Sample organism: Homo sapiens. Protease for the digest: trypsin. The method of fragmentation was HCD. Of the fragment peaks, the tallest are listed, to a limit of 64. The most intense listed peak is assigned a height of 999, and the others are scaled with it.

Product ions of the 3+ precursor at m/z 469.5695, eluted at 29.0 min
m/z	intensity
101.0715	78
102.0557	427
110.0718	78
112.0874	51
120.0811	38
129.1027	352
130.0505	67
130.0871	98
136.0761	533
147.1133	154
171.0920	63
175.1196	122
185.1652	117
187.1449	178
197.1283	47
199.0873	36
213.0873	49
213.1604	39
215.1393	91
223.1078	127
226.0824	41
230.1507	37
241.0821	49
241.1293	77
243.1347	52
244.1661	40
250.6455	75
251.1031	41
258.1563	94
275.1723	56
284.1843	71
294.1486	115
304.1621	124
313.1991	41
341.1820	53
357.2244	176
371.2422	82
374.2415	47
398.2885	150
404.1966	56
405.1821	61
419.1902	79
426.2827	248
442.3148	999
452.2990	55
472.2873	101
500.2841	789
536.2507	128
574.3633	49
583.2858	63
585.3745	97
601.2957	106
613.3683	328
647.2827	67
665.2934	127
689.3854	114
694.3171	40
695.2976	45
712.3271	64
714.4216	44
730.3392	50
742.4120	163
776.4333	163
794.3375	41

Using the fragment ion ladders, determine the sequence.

The precursor m/z of 469.5695 at charge 3+ translates to a neutral mass of 1405.687 Da.

y series, read from the C-terminus, beginning at water plus a proton (19.018):
y1 147.1133: +128.0955 = K
y2 294.1486: +147.0353 = M(+15.99)
y4 536.2507: +242.1021 = tentatively N + Q, order unknown
y5 665.2934: +129.0427 = E
y6 794.3375: +129.0441 = E
MH+ exceeds the last y ion by 612.36, corresponding to a stretch that the mass alone does not identify

b ions: N-terminus first, starting mass one proton (1.007):
b2 258.1563: +257.1490 = tentatively E + K, or R + T, order unknown
b3 371.2422: +113.0859 = L/I
b4 500.2841: +129.0419 = E
b5 613.3683: +113.0842 = L/I
b6 742.4120: +129.0437 = E

So far the sequence reads <gap 257.1490>LELEE<gap 242.1021>M(+15.99)K, with masses in place of the unread parts. I and L are not distinguished.

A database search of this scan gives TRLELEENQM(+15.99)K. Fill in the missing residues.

257.1490: TR, 257.149 by calculation
242.1021: NQ, 242.102 by calculation
Its calculated mass is 1405.687 Da, and the precursor gives 1405.687.

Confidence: confident
Peak assignments: immonium Q at 101.0715, immonium E at 102.0557, immonium R-NH3 at 112.0874, y1-H2O at 129.1027, y1-NH3 at 130.0871, y1 at 147.1133, y2-CH4SO at 230.1507, b2-NH3 at 241.1293, b4 2+ at 250.6455, b2 at 258.1563, y2 at 294.1486, b3 at 371.2422, y3-H2O at 404.1966, y3-NH3 at 405.1821, a4 at 472.2873, b4 at 500.2841, y4 at 536.2507, a5 at 585.3745, y5-CH4SO at 601.2957, b5 at 613.3683, y5-H2O at 647.2827, y5 at 665.2934, y6-CH4SO at 730.3392, b6 at 742.4120, y6 at 794.3375